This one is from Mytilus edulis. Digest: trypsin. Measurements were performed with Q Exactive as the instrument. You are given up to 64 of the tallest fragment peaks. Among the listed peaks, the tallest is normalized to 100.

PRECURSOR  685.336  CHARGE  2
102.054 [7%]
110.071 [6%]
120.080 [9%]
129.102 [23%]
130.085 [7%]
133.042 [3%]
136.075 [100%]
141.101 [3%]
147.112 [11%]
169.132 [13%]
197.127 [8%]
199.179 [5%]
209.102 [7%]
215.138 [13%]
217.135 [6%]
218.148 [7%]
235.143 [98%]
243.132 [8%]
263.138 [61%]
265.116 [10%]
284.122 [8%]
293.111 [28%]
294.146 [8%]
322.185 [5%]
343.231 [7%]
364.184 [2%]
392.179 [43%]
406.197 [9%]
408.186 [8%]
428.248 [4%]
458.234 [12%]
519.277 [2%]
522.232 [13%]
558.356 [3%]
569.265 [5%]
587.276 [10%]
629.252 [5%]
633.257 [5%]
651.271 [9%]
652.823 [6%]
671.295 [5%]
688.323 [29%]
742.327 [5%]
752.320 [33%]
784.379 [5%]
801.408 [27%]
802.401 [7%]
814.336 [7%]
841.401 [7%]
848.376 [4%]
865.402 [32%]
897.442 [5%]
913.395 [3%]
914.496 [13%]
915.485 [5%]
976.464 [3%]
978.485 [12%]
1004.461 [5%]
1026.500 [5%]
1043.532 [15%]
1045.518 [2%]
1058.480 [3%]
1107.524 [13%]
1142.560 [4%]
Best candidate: VYEILTENNM(ox)K (0.99)
Mods: oxidation on M10; Theoretical neutral mass: 1368.6595 Da; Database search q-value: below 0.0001; Observed mass: 1368.657 Da; Order not shown by the fragments: V1-Y2
Assignments:
102.054 [7%] = Imm-E
110.071 [6%] = ?
120.080 [9%] = ?
129.102 [23%] = y1-H2O
130.085 [7%] = y1-NH3
133.042 [3%] = ?
136.075 [100%] = Imm-Y
141.101 [3%] = ?
147.112 [11%] = y1
169.132 [13%] = ?
197.127 [8%] = LT-H2O internal
199.179 [5%] = ?
209.102 [7%] = ?
215.138 [13%] = LT internal
217.135 [6%] = ?
218.148 [7%] = ?
235.143 [98%] = a2
243.132 [8%] = EI internal
263.138 [61%] = b2
265.116 [10%] = YE-CO internal
284.122 [8%] = ?
293.111 [28%] = YE internal
294.146 [8%] = y2
322.185 [5%] = ?
343.231 [7%] = ?
364.184 [2%] = a3
392.179 [43%] = b3
406.197 [9%] = YEI internal
408.186 [8%] = y3
428.248 [4%] = ?
458.234 [12%] = y4-CH4SO
519.277 [2%] = YEIL internal
522.232 [13%] = y4
558.356 [3%] = ?
569.265 [5%] = ?
587.276 [10%] = y5-CH4SO
629.252 [5%] = ?
633.257 [5%] = y5-H2O
651.271 [9%] = y5
652.823 [6%] = ?
671.295 [5%] = ?
688.323 [29%] = y6-CH4SO
742.327 [5%] = ?
752.320 [33%] = y6
784.379 [5%] = ?
801.408 [27%] = y7-CH4SO
802.401 [7%] = ?
814.336 [7%] = ?
841.401 [7%] = ?
848.376 [4%] = y7-NH3
865.402 [32%] = y7
897.442 [5%] = ?
913.395 [3%] = ?
914.496 [13%] = ?
915.485 [5%] = ?
976.464 [3%] = ?
978.485 [12%] = y8
1004.461 [5%] = ?
1026.500 [5%] = ?
1043.532 [15%] = y9-CH4SO
1045.518 [2%] = ?
1058.480 [3%] = ?
1107.524 [13%] = y9
1142.560 [4%] = ?
Likely also present: AHLM(ox)SEEVPADWDSKPVK (3+), giving b2 at 209.102; b3 at 322.185; y3 at 343.231; y5 at 558.356; b7 at 814.336; y9 at 1045.518